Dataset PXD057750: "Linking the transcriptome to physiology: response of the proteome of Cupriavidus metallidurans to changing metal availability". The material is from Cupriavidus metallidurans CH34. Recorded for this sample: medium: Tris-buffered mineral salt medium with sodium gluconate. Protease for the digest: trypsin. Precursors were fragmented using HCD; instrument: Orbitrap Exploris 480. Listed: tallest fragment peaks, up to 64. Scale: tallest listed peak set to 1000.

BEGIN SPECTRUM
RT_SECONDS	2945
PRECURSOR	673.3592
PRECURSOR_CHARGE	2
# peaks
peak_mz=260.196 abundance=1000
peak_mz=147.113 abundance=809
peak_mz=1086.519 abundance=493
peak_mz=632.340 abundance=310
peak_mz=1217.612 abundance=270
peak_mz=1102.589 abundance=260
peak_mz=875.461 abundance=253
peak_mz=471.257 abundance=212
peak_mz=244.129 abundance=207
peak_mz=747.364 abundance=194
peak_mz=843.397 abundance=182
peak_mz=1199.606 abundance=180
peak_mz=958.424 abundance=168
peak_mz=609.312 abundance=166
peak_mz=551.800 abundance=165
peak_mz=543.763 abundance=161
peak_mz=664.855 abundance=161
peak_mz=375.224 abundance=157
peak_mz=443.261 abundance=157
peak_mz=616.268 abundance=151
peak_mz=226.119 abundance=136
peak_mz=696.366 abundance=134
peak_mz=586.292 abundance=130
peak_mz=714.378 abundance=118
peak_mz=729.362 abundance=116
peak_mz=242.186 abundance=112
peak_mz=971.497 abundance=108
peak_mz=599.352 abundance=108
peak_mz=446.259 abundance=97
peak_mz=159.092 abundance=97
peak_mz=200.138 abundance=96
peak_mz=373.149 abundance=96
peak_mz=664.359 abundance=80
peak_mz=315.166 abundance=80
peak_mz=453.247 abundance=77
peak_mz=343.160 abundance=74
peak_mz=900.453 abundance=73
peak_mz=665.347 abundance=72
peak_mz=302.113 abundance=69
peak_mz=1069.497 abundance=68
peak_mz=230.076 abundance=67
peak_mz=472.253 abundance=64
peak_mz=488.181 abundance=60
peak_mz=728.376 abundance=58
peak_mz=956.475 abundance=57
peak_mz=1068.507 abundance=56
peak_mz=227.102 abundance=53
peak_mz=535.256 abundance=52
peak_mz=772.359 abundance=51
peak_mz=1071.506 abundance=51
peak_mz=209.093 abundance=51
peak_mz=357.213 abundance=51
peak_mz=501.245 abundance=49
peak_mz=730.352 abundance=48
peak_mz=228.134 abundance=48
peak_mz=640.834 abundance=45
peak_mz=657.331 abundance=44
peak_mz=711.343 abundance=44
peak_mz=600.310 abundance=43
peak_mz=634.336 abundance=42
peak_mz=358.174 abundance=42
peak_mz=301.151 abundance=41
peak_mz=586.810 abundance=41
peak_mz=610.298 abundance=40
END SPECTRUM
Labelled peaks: y1 147.113, immonium W 159.092, b2-H2O 226.119, b2-NH3 227.102, int. GGI 228.134, int. DGG 230.076, y2-H2O 242.186, b2 244.129, y2 260.196, b3 301.151, int. DW 302.113, int. DGGI 343.160, y3-H2O 357.213, b4 358.174, int. DWA 373.149, y3 375.224, a5 443.261, y4 446.259, b5-H2O 453.247, b5 471.257, int. DWAD 488.181, int. KDWA 501.245, b10-NH3^2 535.256, b10^2 543.763, y10^2 551.800, b6 599.352, b11^2 600.310, y11^2 609.312, y5 632.340, parent-H2O^2 664.359, b7-H2O 696.366, b7 714.378, y6-H2O 729.362, y6 747.364, y7 875.461, b8 900.453, b9 971.497, b10-H2O 1068.507, b10-NH3 1069.497, b10 1086.519, y10 1102.589, b11 1199.606, y11 1217.612
Possible identities: {"KDGGIKDWADLK": "near certain"}
Chemical formula: C60H96N16O19; Calculated monoisotopic mass: 1344.7038 Da; Precursor error: +0.1 ppm; Bond coverage: 11 of 11; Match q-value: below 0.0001; Protein: Glutamate and aspartate transporter subunit periplasmic-binding component of ABC superfamily (gltI, Q1LRE1); Taxon: Cupriavidus metallidurans; Residues whose order the peaks leave open: none